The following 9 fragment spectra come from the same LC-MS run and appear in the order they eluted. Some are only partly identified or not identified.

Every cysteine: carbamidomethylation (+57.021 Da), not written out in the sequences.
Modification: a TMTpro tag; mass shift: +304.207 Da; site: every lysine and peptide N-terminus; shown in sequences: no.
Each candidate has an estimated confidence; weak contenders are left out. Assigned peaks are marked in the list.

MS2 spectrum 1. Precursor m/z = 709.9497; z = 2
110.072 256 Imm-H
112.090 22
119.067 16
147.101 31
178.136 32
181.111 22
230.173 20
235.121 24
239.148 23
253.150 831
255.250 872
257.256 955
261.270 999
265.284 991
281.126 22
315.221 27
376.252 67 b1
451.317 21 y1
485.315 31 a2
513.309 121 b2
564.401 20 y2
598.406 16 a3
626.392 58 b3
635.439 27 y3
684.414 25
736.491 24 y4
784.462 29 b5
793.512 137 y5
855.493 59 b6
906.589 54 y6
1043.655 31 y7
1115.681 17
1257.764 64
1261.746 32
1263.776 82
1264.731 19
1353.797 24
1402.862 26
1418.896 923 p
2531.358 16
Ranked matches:
#1 AHLGTALK, 0.90
Modified residues: only the fixed ones
Monoisotopic mass: 1417.8902 Da
Mass error: -3.8 ppm
Stretches of unproven order: none

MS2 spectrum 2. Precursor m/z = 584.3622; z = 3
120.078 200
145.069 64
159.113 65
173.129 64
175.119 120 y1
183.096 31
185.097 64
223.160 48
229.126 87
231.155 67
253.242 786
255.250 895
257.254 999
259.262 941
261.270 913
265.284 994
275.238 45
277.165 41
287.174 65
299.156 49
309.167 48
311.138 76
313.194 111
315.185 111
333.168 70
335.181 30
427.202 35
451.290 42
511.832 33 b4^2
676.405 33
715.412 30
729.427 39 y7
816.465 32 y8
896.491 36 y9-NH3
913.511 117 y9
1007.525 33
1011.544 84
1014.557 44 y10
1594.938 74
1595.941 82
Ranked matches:
#1 KTPSPSGSLLR, 0.90
Modified residues: only the fixed ones
Monoisotopic mass: 1750.0598 Da
Mass error: +2.8 ppm
Stretches of unproven order: P5-L10

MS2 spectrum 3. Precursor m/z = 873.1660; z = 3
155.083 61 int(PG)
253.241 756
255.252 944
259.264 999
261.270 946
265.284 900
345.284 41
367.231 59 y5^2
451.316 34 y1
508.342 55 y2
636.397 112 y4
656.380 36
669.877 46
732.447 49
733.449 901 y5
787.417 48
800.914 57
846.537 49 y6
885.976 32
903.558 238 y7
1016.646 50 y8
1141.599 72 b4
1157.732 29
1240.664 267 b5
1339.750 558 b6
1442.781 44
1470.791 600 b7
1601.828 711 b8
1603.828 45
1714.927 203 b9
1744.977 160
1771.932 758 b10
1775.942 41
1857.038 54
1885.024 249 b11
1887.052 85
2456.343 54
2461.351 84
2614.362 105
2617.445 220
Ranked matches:
#1 KDCEVVMMIGLPGAGK, 0.99
Modified residues: only the fixed ones
Monoisotopic mass: 2616.4623 Da
Mass error: +5.3 ppm
Stretches of unproven order: K1-E4, G13-A14

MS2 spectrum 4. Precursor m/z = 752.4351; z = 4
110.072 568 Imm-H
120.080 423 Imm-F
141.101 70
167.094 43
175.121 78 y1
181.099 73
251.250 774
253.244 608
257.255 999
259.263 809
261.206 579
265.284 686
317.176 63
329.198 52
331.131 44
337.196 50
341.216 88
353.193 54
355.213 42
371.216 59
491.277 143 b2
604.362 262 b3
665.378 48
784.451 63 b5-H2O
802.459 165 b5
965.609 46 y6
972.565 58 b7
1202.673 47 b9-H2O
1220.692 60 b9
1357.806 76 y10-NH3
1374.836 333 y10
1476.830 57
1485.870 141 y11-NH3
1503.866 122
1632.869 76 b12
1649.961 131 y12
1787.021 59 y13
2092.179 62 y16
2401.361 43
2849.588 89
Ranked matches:
#1 ADLPTLGFTHFQPAQLTTVGKR, 0.90
Modified residues: only the fixed ones
Monoisotopic mass: 3005.6948 Da
Mass error: +5.5 ppm
Stretches of unproven order: A1-D2, P4-T5, F8-T9, F11-Q12, P13-L16, T17-K21

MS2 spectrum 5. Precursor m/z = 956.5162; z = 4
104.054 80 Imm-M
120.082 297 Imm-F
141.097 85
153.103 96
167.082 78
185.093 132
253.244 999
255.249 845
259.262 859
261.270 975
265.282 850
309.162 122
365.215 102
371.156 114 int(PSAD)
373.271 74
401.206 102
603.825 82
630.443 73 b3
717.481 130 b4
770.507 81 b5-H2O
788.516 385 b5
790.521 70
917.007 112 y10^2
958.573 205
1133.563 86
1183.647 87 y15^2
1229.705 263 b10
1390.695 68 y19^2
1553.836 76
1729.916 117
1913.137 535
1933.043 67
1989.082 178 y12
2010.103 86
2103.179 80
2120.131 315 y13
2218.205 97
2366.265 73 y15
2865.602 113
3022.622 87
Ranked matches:
#1 VIISAPSADAPMFVMGVNQDKYDNSLK, 0.90
Modified residues: only the fixed ones
Monoisotopic mass: 3822.0518 Da
Mass error: -4.2 ppm
Stretches of unproven order: V1-I3, P6-A8, D9-A10, P11-M12, F13-V14, G16-V17, N18-K27

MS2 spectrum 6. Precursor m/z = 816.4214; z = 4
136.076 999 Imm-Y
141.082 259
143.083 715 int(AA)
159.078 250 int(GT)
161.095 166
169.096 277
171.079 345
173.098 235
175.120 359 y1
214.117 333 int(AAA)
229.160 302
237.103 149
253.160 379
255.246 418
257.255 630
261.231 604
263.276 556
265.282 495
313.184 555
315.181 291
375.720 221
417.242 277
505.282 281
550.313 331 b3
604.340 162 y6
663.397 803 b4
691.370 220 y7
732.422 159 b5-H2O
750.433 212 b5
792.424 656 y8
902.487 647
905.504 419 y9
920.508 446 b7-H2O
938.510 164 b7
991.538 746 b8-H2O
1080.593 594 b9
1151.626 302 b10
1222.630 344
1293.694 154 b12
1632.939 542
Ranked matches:
#1 SGTISTSAAAAAAALEASNASSYLTSASSLAR, 0.90
Modified residues: only the fixed ones
Monoisotopic mass: 3261.6649 Da
Mass error: -2.6 ppm
Stretches of unproven order: S1-T3, T6-S7, A13-Y23, A27-A31

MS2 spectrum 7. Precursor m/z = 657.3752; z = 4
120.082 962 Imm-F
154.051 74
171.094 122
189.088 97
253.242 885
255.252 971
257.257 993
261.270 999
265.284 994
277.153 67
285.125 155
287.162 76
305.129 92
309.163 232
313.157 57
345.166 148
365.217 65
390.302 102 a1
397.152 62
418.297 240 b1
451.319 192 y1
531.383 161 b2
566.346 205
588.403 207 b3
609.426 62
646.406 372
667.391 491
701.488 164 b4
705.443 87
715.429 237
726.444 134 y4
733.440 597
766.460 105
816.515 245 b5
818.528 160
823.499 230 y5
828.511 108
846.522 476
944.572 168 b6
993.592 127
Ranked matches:
#1 IIGLDQVAGMSETALPGAFK, 0.90
Modified residues: only the fixed ones
Monoisotopic mass: 2625.4697 Da
Mass error: +0.8 ppm
Stretches of unproven order: V7-L15, G17-F19

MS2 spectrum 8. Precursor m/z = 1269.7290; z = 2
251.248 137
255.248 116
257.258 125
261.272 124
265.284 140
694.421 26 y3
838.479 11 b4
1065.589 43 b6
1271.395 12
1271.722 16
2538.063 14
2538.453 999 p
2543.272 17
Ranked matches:
#1 LQEYNIPGVIQSVVGWK, 0.60

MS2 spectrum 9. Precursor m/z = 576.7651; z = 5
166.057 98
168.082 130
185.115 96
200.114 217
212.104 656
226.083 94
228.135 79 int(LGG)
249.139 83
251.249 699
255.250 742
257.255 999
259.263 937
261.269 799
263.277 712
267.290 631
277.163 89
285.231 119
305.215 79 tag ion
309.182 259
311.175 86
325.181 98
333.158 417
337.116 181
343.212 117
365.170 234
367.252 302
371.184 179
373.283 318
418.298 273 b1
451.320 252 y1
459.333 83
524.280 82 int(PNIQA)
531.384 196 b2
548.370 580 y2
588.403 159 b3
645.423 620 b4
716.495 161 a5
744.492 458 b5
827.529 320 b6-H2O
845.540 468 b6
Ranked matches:
#1 LLGGVTIAQGGVLPNIQAVLLPK, 0.90
Modified residues: only the fixed ones
Monoisotopic mass: 2878.7869 Da
Mass error: +0.8 ppm
Stretches of unproven order: I7-L21

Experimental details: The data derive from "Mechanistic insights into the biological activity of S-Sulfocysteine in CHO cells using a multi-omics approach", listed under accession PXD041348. The sample material stems from Cricetulus griseus. The sample: run type: fraction series; strain: CHO-K1 GS; material: cells; extract: tryptic peptides, high pH reversed-phase fraction; fraction: fraction 4. For digestion, trypsin was used. The peptides were measured on timsTOF Pro.